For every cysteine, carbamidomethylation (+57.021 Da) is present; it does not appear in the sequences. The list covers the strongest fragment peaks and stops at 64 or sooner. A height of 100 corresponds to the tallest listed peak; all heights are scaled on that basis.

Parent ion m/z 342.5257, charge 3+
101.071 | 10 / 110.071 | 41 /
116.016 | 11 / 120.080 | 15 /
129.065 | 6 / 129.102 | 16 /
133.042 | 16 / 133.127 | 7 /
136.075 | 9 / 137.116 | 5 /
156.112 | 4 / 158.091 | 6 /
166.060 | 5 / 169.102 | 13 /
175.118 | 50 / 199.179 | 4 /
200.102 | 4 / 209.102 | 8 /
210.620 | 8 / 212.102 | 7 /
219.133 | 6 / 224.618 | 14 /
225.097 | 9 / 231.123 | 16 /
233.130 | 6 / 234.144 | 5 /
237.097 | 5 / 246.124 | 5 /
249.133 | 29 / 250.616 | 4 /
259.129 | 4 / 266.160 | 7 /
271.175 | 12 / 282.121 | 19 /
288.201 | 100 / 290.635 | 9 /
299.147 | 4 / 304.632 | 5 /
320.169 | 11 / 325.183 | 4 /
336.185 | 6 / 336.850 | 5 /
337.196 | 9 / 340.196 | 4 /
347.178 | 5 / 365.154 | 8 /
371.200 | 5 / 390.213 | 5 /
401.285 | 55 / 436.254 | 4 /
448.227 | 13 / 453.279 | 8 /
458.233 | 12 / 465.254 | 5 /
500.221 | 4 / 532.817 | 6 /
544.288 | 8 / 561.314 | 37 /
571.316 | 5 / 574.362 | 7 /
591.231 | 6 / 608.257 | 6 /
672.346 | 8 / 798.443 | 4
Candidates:
  KHAQCLLR - secure
Modifications: only the fixed ones
Theoretical neutral mass: 1024.5600 Da
Precursor mass error: -4.6 ppm
Explained intensity: 63%
Cleavages seen: 6 of 7
Protein: Dual E2 ubiquitin-conjugating enzyme/E3 ubiquitin-protein ligase BIRC6 (BIRC6, Q9NR09)
Residues the ladder does not order: K1-H2
Ion assignments: 288.201 = y2; 401.285 = y3; 175.118 = y1; 110.071 = Imm-H; 561.314 = y4; 249.133 = b2-NH3; 133.042 = Imm-C(cam); 224.618 = b4-NH3 2+; 169.102 = b3 2+; 448.227 = b4-NH3; 271.175 = y2-NH3; 320.169 = b3-NH3; 101.071 = Imm-Q; 337.196 = b3; 209.102 = HA internal; 544.288 = y4-NH3; 672.346 = y5-NH3; 266.160 = b2; 158.091 = y1-NH3; 608.257 = b5-NH3; 233.130 = b4 2+; 465.254 = b4; 304.632 = b5-NH3 2+; 336.850 = prec-NH3 3+; 200.102 = AQ internal

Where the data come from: This sample is of Homo sapiens origin. Conditions of this sample: extract: whole proteome; method: triplex SILAC (light/medium/heavy), basic reversed-phase fractionation, Q Exactive; silac mix: light lenalidomide 1 uM, medium lenalidomide 10 uM, heavy DMSO; fraction: 23. Proteins were proteolysed with trypsin. Fragmented by HCD.